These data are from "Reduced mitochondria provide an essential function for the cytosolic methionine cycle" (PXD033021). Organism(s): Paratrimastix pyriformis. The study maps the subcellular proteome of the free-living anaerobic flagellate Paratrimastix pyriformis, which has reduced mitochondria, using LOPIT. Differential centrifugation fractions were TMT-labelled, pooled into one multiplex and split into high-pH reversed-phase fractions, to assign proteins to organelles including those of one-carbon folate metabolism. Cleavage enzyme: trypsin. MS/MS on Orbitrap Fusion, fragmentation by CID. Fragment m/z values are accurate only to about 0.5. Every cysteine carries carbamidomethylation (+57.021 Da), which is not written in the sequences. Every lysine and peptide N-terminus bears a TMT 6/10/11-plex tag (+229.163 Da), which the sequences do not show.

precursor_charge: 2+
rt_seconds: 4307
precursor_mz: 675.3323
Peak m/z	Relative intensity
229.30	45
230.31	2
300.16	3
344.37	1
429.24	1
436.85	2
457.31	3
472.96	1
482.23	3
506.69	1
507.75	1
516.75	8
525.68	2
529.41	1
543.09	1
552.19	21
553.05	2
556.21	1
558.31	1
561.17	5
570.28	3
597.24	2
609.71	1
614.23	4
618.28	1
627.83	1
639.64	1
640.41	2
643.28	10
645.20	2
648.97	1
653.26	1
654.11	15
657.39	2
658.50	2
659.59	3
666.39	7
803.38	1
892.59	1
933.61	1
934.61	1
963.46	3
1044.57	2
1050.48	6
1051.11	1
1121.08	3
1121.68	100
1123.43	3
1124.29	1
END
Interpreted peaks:
* 229.30 = y(2)+ +PL
* 300.16 = y(3)+ +A
* 963.46 = b(7)+
* 1050.48 = b(8)+ +S
* 1121.68 = b(9)+ +A
* 666.39 = parent-H2O++
Leading candidate: AQSESCASAPL
Estimated probability: 0.99
Alternative assignments: nothing close
PTMs: only the fixed ones
Elemental formula: C52[13C]4H93N14[15N]O21S
Cleavages seen: 3 of 10
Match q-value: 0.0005
Source protein: Tenascin (PAPYR_951, A0ABQ8UT77)
Residues: 2073-2083
Protein's organism: Paratrimastix pyriformis